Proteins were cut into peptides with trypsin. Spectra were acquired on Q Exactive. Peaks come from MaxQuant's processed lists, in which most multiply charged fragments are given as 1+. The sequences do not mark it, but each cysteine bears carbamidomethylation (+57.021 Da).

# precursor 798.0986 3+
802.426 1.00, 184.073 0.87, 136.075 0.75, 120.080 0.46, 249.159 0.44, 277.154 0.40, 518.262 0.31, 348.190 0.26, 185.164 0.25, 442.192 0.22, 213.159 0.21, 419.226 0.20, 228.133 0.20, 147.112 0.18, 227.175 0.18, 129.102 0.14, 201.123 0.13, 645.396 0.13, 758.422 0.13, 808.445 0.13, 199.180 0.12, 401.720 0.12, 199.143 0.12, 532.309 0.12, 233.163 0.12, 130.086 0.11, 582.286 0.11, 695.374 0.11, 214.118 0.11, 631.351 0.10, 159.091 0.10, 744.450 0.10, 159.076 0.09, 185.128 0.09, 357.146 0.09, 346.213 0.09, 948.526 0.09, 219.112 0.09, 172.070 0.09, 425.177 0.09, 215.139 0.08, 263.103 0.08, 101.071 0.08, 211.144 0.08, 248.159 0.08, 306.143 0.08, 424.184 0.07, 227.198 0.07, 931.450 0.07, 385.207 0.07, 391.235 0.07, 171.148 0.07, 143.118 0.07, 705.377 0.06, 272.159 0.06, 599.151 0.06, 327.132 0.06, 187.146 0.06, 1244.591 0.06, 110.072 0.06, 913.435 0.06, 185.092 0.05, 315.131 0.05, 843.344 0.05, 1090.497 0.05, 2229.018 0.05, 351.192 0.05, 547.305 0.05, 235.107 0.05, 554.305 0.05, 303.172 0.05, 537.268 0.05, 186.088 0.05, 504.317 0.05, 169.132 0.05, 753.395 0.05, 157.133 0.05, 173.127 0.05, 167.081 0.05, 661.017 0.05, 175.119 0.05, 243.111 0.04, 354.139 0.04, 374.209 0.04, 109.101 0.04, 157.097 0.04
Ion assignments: 147.112 y1 +K; 705.377 y7; 802.426 y8 +P; 401.720 y8(2+); 1244.591 y13; 277.154 b2 +YL; 348.190 b3 +A; 419.226 b4 +A; 582.286 b5 +Y; 695.374 b6 +L; 808.445 b7 +L; 129.102 y1-H2O; 130.086 y1-NH3; 249.159 a2; 391.235 a4; 306.143 AAY internal; 385.207 VADV internal; 101.071 immonium Q; 136.075 immonium Y
Proposed peptide: YLAAYLLLVQAGNAEPSVADVSK
Posterior probability: 90%
Mods: none
Chemical formula: C109H174N26O34
Monoisotopic mass: 2391.2686 Da
Matched intensity: 39%
Bonds covered: 10 of 22
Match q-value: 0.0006
Protein match: Ribosomal protein P2A (DASC09_031280, A0AAV5QNR6)
Position in protein: 3-25
Precursor neutral mass: 2391.274 Da
Order not shown by the fragments: Y1-L2, L8-Q10, A11-E15, S17-S22